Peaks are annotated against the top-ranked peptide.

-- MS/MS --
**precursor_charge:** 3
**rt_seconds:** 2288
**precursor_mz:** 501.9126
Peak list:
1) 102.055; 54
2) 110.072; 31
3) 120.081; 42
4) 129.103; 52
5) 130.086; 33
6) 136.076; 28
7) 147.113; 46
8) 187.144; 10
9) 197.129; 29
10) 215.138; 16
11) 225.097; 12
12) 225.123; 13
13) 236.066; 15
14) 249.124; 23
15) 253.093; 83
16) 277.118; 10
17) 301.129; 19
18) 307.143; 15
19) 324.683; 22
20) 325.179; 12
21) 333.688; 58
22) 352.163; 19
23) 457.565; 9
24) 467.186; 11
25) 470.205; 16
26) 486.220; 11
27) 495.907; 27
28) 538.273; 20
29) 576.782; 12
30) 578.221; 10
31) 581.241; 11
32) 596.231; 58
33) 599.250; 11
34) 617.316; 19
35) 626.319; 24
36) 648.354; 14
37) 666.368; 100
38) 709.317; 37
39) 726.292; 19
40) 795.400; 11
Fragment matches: 147.11 = y1, 666.37 = y5, 333.69 = y5++, 576.78 = y9++, 626.32 = y10++, 253.09 = b2, 352.16 = b3, 467.19 = b4, 596.23 = b5, 709.32 = b6, 129.10 = y1-H2O, 130.09 = y1-NH3, 648.35 = y5-H2O, 324.68 = y5-H2O++, 325.18 = y5-NH3++, 617.32 = y10-H2O++, 578.22 = b5-H2O, 225.10 = a2, 495.91 = parent-H2O+++, 102.06 = immonium E, 110.07 = immonium H
Matches: {"DHVDELEPERHK": 0.99}
Mods: none | Calculated mass: 1502.7114 Da | Matched intensity: 69% | Cleavages seen: 7 of 11 | Protein: Pericentrin (PCNT, O95613) | Residues: 576-587 | Precursor neutral mass: 1502.716 Da

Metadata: Source organism: Homo sapiens. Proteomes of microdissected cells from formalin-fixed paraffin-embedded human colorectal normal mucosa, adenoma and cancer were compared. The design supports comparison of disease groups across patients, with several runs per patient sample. The sample: material: colorectal tissue, microdissected cells (FFPE); clinical group: adenoma. The protease here was trypsin. Fragmentation method: HCD.